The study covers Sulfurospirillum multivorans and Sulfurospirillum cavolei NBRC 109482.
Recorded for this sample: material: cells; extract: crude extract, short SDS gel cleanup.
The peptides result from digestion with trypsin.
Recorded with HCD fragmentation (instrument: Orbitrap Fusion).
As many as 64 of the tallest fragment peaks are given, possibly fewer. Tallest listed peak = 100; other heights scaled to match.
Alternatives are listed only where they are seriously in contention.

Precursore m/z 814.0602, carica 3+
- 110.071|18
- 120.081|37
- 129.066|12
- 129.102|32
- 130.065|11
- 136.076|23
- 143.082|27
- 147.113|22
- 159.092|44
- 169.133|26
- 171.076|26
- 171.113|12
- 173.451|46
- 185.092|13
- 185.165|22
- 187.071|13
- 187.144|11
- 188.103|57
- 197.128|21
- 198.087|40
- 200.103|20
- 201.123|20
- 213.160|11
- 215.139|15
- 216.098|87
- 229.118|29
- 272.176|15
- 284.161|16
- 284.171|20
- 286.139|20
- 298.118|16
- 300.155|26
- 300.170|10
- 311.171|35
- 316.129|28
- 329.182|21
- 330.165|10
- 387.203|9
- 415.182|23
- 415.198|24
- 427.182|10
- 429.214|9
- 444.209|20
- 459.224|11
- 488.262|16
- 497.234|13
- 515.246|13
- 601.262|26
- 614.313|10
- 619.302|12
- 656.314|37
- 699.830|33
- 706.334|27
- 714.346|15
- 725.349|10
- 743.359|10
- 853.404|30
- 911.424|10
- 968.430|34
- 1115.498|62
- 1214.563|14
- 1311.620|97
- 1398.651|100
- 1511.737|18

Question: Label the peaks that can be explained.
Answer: y1+ (147.113); y2+ (284.171); y4+ (488.262); y5+ (619.302); y6+ (706.334); y7+ (853.404); y8+ (968.430); y9+ (1115.498); y10+ (1214.563); y11+ (1311.620); y11++ (656.314); y12+ (1398.651); y12++ (699.830); y13+ (1511.737); b2+ (216.098); b3+ (329.182); b4+ (444.209); b5+ (515.246); b6+ (614.313); b7+ (743.359); y1-H2O+ (129.102); b2-H2O+ (198.087); b3-H2O+ (311.171); b4-NH3+ (427.182); b5-H2O+ (497.234); b7-H2O+ (725.349); b8-H2O+ (911.424); a2+ (188.103); internal PV-CO (169.133); internal AV (171.113); internal SP (185.092); internal DA (187.071); internal TI-CO (187.144); internal PV (197.128); internal IS (201.123); internal TI (215.139); internal ID (229.118); internal WI-CO (272.176); internal SPV (284.161); internal DAV (286.139); internal EW-H2O (298.118); internal IDA (300.155); internal WI (300.170); internal EW (316.129); internal TID (330.165); internal WIS (387.203); internal DAVE (415.182); internal VEW (415.198); internal EWI (429.214); internal PVFD (459.224); Imm-H (110.071); Imm-F (120.081); Imm-W (159.092)

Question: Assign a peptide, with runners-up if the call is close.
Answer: NTIDAVEWISPVFDFSMGFHK
Certainty: 0.98